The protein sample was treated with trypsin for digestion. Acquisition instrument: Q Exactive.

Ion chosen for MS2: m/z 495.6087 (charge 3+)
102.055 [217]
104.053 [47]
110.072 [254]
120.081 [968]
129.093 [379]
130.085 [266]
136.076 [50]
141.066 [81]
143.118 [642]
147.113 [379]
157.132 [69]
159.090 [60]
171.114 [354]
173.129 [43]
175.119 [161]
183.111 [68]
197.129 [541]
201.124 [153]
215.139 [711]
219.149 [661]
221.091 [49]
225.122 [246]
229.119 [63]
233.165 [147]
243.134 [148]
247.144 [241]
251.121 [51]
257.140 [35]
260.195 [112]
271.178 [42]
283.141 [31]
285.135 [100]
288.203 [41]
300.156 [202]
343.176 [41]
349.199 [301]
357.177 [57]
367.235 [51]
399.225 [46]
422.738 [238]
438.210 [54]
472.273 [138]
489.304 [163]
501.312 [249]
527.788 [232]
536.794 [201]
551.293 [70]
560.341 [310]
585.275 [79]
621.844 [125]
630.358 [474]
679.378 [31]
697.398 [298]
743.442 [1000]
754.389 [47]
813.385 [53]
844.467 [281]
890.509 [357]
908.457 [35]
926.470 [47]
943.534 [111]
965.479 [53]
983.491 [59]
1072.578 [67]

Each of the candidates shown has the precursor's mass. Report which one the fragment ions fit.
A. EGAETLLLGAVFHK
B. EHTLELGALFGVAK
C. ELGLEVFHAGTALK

Final answer: C, ELGLEVFHAGTALK. Counting the matched b and y ions gives 1 for A, 1 for B and 15 for C.

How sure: near certain
Identified fragments: {"102.055": "a1", "110.072": "Imm-H", "120.081": "Imm-F", "130.085": "y1-17", "143.118": "int. LG-28", "147.113": "y1", "171.114": "int. LG", "201.124": "int. EV-28", "215.139": "a2", "225.122": "b2-18", "229.119": "int. EV", "243.134": "b2", "257.140": "int. FH-28", "260.195": "y2", "285.135": "int. FH", "300.156": "b3", "349.199": "y7^2", "399.225": "int. GLEV", "422.738": "y8^2", "472.273": "y9^2", "489.304": "y5", "527.788": "y10-18^2", "536.794": "y10^2", "560.341": "y6", "621.844": "y12^2", "697.398": "y7", "844.467": "y8", "943.534": "y9", "1072.578": "y10"}
Probably co-isolated: VFLENVIR, 2+, precursor 495.29. Ions: y1 175.119, b2 247.144, y2 288.203, y4 501.312, y5 630.358, y6 743.442, y7 890.509